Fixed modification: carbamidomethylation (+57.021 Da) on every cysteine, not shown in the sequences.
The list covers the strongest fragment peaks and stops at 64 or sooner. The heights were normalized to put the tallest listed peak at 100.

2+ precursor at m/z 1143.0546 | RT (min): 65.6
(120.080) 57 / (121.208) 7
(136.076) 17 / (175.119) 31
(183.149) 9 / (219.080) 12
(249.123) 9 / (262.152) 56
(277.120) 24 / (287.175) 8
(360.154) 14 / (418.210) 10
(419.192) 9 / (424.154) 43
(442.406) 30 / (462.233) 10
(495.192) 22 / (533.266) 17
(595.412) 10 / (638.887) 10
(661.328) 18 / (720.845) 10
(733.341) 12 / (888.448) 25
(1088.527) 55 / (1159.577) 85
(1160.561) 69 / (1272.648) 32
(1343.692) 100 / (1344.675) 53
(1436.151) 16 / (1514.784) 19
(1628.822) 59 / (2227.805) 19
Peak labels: 175.119 [y1 +R], 262.152 [y2 +S], 462.233 [y4 +AE], 533.266 [y5 +A], 661.328 [y6 +Q], 888.448 [y8 +NL], 1088.527 [y10 +AE], 1159.577 [y11 +A], 1272.648 [y12 +I], 1343.692 [y13 +A], 277.120 [b2 +FE], 424.154 [b3 +M(ox)], 495.192 [b4 +A], 360.154 [b3-CH4SO], 249.123 [a2], 219.080 [int(M(ox)A)], 120.080 [imm. F], 136.076 [imm. Y]
Ranking:
1. FEM(ox)AYNGIAIAAENLQAAESR (99%)
Mods: oxidation on M3; Calculated mass: 2284.0794 Da; Error: +6.7 ppm; Explained intensity: 64%; Cleavages seen: 13 of 20; From protein: Flagellin (flaB, A0A0B7GXE1); Residues: 223-243; Stretches of unproven order: F1-E2, Y5-I8, A12-E13, N14-L15, A18-E19

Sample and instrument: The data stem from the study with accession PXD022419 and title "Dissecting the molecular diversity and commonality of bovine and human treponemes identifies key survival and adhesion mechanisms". The sample: material: cell pellet. Enzymatic digestion was performed using trypsin. Acquired on Q Exactive.